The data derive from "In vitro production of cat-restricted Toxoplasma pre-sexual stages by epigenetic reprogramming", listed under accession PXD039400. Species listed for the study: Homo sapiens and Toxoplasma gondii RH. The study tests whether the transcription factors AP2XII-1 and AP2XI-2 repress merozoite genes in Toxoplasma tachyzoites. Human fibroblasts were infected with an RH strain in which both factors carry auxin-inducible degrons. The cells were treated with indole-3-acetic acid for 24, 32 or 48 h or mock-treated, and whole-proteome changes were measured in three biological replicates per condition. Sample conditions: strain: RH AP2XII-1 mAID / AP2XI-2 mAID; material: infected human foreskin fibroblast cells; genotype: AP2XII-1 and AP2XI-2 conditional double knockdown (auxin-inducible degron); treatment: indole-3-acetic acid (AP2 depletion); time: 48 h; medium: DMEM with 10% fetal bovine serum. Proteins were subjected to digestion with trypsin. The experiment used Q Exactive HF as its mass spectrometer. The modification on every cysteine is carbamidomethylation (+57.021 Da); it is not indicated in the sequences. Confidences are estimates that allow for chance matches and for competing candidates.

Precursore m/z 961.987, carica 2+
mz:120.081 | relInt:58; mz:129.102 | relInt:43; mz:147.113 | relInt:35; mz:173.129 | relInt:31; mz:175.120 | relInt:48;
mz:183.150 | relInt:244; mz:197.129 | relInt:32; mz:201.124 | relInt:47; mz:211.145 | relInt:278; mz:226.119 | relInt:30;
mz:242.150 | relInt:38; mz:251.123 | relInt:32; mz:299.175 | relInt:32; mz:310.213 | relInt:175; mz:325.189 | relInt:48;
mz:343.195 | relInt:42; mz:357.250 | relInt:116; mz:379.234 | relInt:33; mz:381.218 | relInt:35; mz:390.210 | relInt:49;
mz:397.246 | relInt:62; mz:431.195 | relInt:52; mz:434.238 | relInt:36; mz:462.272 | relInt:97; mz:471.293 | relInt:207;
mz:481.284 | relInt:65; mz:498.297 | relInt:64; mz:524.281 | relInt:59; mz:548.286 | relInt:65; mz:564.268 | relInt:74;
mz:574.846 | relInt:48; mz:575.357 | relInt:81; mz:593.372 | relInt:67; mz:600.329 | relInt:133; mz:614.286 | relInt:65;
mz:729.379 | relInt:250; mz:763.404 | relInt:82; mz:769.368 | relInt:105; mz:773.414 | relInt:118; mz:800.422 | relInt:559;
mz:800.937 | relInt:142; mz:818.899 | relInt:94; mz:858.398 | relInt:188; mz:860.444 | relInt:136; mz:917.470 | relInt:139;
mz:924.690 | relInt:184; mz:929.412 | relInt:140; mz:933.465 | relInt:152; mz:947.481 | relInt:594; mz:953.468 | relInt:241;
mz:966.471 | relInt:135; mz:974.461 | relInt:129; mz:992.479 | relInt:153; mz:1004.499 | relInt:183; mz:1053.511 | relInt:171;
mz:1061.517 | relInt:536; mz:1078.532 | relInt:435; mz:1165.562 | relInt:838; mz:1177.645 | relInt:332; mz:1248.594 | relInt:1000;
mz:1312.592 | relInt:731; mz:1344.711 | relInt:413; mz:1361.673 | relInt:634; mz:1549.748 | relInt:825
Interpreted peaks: y1 at 147.11, y3 at 357.25, y4 at 471.29, y6 at 729.38, y7 at 800.42, y8 at 947.48, y9 at 1078.53, y10 at 1165.56, y11 at 1312.59, b2 at 211.15, b3 at 310.21, b4 at 397.25, b5 at 498.30, y1-H2O at 129.10, y11-CH4SO at 1248.59, y12-CH4SO at 1361.67, b4-H2O at 379.23, b6-H2O at 593.37, a2 at 183.15, prec-NH3++ at 953.47, int(NPL) at 325.19, immonium F at 120.08
Ranking:
  PIVSTIM(ox)SMFAEENPLK [confident, 99%]
PTMs: oxidation on M7
Calculated monoisotopic mass: 1921.9529 Da
Intensity explained: 55%
Bonds covered: 13 of 16
Protein: protein-synthesizing GTPase (BN1205_061320, B9PW44)
Position in protein: 307-323
Neutral mass: 1921.959 Da